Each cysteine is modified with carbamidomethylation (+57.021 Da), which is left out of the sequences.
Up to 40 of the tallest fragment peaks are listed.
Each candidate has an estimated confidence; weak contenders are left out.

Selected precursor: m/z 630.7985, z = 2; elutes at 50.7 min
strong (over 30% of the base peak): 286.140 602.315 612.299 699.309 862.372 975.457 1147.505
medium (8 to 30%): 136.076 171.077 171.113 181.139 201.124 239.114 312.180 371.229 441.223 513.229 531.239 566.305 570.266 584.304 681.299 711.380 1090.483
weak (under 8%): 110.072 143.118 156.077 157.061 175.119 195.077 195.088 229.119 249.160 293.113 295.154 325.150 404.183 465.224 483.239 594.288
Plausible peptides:
- LGDLYEEEMR[Label:13C(6)] (confidence 0.99)
Modifications: a heavy SILAC label on R10
Precursor error: +2.0 ppm
Source protein: Vimentin (VIM, P08670)
Taxon: Homo sapiens
Measured neutral mass: 1259.582 Da
Interpreted peaks: 136.076 immonium Y; 143.118 a(2); 171.113 b(2); 181.139 y(1); 201.124 internal DL-CO; 229.119 internal DL; 286.140 b(3); 293.113 internal YE; 295.154 y(2)-NH3; 312.180 y(2); 441.223 y(3); 570.266 y(4); 681.299 y(5)-H2O; 699.309 y(5); 862.372 y(6); 975.457 y(7); 1090.483 y(8); 1147.505 y(9)

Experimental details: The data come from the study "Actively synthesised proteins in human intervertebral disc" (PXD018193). Sample species: Homo sapiens. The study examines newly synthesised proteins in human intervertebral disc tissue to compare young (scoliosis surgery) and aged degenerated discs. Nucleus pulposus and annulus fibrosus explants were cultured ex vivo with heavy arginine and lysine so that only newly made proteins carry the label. Sample conditions: material: nucleus pulposus; clinical group: adolescent idiopathic scoliosis (young, non-degenerated); treatment: ex vivo explant culture with heavy arginine and lysine in hypoxia (1% oxygen); time: 7 days; medium: arginine- and lysine-free alpha-MEM with 10% dialysed FBS, Arg6 and Lys4. The digesting enzyme was trypsin. The spectra come from Orbitrap Fusion Lumos, and fragmentation was by HCD.